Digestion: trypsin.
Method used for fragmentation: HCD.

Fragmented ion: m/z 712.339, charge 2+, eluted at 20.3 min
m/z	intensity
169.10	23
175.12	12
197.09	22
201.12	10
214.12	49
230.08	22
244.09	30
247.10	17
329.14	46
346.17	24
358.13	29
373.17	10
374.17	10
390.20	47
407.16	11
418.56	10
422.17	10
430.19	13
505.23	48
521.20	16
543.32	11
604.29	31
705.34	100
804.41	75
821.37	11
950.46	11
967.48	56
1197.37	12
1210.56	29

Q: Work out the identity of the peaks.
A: 390.20 is y3 | 505.23 is y4 | 604.29 is y5 | 705.34 is y6 | 804.41 is y7 | 967.48 is y8 | 1210.56 is y10 | 214.12 is b2 | 329.14 is b3 | 373.17 is y3-NH3 | 197.09 is b2-NH3 | 201.12 is int VT | 230.08 is int ND | 244.09 is int DQ | 358.13 is int NDQ | 407.16 is int DQY | 430.19 is int TVDN | 521.20 is int NDQY

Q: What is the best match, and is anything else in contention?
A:
1. VNDQYVTVDNEK (confidence 0.99)

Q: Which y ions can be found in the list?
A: y3, y4, y5, y6, y7, y8 and y10.

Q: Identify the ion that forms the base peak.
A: Assignment for m/z 705.34: y6, i.e. the last 6 residues (TVDNEK), charge 1+.